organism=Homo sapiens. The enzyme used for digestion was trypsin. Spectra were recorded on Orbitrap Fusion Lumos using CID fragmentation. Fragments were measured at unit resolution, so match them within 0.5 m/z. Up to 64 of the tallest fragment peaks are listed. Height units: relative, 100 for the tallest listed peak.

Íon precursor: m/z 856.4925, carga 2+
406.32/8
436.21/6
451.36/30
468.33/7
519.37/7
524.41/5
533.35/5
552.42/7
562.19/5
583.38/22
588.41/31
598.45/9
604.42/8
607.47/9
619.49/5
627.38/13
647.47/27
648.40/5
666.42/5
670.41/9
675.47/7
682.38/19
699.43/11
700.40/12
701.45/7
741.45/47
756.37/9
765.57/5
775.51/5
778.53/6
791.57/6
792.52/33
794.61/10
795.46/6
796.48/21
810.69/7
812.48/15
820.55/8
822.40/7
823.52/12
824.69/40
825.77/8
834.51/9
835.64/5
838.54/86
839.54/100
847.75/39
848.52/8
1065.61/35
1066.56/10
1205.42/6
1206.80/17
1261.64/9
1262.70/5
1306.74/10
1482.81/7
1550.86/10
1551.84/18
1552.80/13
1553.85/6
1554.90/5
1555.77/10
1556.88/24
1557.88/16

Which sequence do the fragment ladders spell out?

The precursor has m/z 856.4925 and charge 2+, which gives a neutral mass of 1710.970 Da.

Starting from water plus a proton (19.018), the y series reads from the C-terminus:
y1 451.36: +432.34 = K(+304.21)
y2 552.42: +101.06 = T
y3 666.42: +114.00 = N
y4 794.61: +128.19 = Q
y? 1065.61: +271.00 = maybe D + R; order not shown
y? 1306.74: +241.13 = maybe L/I + Q; order not shown
How far from the last y ion to MH+? 405.24 = T with the terminal +304.21

b ions read from the N-terminal end; the starting point is a proton (1.007):
b1 406.32: +405.31 = T with the terminal +304.21
b2 519.37: +113.05 = L/I
b3 647.47: +128.10 = Q
b? 1261.64: +614.17 = a gap, left open
Last b ion to whole peptide (MH+, less water): 432.33 = K(+304.21)

The steps fix (tmtpro)-TLQ(271.00 Da)QNTK(tmtpro), where a mass stands for residues that they leave open. Leu and Ile weigh the same, so both are written L.

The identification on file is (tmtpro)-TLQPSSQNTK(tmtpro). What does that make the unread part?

271.00 = PSS (calculated 271.117)
The peptide's calculated mass is 1710.976 Da.

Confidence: firm, 99%
Peaks accounted for: {"b1": 406.32, "y1": 451.36, "b2": 519.37, "y7 2+": 533.35, "y2": 552.42, "y8-H2O 2+": 588.41, "a3": 619.49, "b3": 647.47, "y3": 666.42, "y4": 794.61, "y4 M+1": 795.46, "prec-H2O 2+": 847.75, "y7": 1065.61, "y7 M+1": 1066.56, "b9": 1261.64, "b9 M+1": 1262.70, "y9": 1306.74}